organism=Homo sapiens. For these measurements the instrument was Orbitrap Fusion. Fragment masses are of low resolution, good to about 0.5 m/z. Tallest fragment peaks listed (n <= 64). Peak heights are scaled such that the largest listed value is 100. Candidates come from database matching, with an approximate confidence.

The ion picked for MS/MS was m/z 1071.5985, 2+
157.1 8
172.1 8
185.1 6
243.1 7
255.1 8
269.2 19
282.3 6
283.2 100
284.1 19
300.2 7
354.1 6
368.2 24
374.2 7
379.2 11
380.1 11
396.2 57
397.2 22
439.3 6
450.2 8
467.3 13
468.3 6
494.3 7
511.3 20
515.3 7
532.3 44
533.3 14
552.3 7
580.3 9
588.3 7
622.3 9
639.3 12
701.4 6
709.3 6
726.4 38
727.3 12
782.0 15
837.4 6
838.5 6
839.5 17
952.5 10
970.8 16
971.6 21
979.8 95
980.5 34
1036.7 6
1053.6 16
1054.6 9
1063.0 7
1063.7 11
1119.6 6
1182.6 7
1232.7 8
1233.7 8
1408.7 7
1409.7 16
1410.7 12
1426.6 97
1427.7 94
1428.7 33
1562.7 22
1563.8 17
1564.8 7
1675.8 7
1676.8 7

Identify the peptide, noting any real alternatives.
ALPGQLK(+8)PFETLLSQNQGGK(+8) (confident)

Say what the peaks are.
| m/z | ion |
|---|---|
| 269.2 | y3 |
| 397.2 | y4 |
| 511.3 | y5 |
| 639.3 | y6 |
| 726.4 | y7 |
| 839.5 | y8 |
| 952.5 | y9 |
| 1053.6 | y10 |
| 1182.6 | y11 |
| 1426.6 | y13 |
| 1562.7 | y14 |
| 782.0 | y14 2+ |
| 1675.8 | y15 |
| 979.8 | y18 2+ |
| 185.1 | b2 |
| 282.3 | b3 |
| 467.3 | b5 |
| 580.3 | b6 |
| 379.2 | y4-H2O |
| 380.1 | y4-NH3 |
| 494.3 | y5-NH3 |
| 622.3 | y6-NH3 |
| 709.3 | y7-NH3 |
| 1408.7 | y13-H2O |
| 1409.7 | y13-NH3 |
| 450.2 | b5-NH3 |
| 157.1 | a2 |
| 439.3 | a5 |
| 552.3 | a6 |
| 727.3 | y7 M+1 |
| 1054.6 | y10 M+1 |
| 1410.7 | y13-NH3 M+1 |
| 1427.7 | y13 M+1 |
| 1563.8 | y14 M+1 |
| 1676.8 | y15 M+1 |

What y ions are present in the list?
y3, y4, y5, y6, y7, y8, y9, y10, y11, y13, y14, y15 and y18.